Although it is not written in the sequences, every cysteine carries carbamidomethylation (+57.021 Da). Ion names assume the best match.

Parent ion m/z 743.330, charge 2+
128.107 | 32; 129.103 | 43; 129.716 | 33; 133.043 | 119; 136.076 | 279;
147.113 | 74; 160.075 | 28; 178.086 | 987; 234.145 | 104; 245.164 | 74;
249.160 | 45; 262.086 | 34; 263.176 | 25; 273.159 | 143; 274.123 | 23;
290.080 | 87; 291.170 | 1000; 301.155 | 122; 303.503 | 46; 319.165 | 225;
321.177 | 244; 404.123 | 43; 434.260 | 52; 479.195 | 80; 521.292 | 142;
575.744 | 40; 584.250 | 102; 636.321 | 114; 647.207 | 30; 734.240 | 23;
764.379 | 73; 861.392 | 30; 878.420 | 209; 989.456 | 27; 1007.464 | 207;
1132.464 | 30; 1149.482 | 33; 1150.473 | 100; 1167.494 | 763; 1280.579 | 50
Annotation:
y1 147.113
y2 234.145
y3 321.177
y4 434.260
y5 521.292
y6 636.321
y7 764.379
y8 878.420
y9 1007.464
y10 1167.494
y10++ 584.250
y11 1280.579
b2 319.165
b3 479.195
y1-H2O 129.103
y8-NH3 861.392
y9-H2O 989.456
y10-H2O 1149.482
y10-NH3 1150.473
b2-H2O 301.155
a1 178.086
a2 291.170
internal CE-CO 262.086
internal IC 274.123
internal CE 290.080
internal CEN 404.123
C(cam) immonium 133.043
Y immonium 136.076
Likeliest peptide: [Acetyl]-YICENQDSISSK
Reliability: toss-up
Measured neutral mass: 1484.645 Da

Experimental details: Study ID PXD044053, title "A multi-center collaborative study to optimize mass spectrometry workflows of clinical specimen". The sample comes from Homo sapiens. For digestion, trypsin was used. Ion dissociation was performed by HCD.